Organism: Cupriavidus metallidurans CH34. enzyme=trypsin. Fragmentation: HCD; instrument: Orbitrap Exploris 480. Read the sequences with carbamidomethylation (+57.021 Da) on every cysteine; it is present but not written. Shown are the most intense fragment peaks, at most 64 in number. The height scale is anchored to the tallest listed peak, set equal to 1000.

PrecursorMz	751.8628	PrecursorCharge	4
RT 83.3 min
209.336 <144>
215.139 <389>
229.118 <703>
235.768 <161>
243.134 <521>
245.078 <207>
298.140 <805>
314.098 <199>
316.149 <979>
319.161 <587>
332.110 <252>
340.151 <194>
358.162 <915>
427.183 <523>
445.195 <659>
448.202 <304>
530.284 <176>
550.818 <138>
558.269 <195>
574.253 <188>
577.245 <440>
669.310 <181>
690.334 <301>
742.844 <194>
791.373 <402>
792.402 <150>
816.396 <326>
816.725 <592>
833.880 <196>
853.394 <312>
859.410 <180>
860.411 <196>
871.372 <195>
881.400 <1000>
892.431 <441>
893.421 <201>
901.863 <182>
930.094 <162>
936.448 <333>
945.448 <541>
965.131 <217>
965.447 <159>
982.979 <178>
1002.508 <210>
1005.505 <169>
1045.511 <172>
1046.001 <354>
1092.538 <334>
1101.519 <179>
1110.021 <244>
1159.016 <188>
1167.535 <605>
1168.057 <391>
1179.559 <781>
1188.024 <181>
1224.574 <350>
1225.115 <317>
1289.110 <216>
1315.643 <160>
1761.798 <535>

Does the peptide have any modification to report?
No.

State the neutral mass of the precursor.
The calculation (m/z − 1.00728) × 4 returns 3003.422 Da.

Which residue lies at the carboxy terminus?
The residue is lysine (K).

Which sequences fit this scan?
LSDIELDESIKPTCSHSSLTTLEEDGK (0.99)

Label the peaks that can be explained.
215.139 is int. LT, 229.118 is int. DI, 243.134 is int. IE, 245.078 is int. DE, 298.140 is b3-H2O+, 314.098 is int. DES-H2O, 316.149 is b3+, 319.161 is y3+, 332.110 is int. DES, 340.151 is int. DIE-H2O, 358.162 is int. DIE, 445.195 is int. SDIE, 448.202 is y4+, 530.284 is a5+, 558.269 is b5+, 577.245 is y5+, 690.334 is y6+, 791.373 is y7+, 816.396 is y22+++, 816.725 is y22+++ isotope, 859.410 is y23+++, 881.400 is y16++, 892.431 is y8+, 936.448 is y17-H2O++, 945.448 is y17++, 1005.505 is y9+, 1045.511 is y19++, 1092.538 is y10+, 1101.519 is y20-NH3++, 1110.021 is y20++, 1159.016 is y21-NH3++, 1167.535 is y21++, 1179.559 is y11+, 1761.798 is y16+

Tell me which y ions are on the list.
y3, y4, y5, y6, y7, y8, y9, y10, y11, y16, y17, y19, y20, y21, y22 and y23.

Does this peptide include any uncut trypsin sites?
The peptide contains none.

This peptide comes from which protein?
Dyp-type peroxidase (Rmet_5572, Q1LBP5), residues 209 to 235.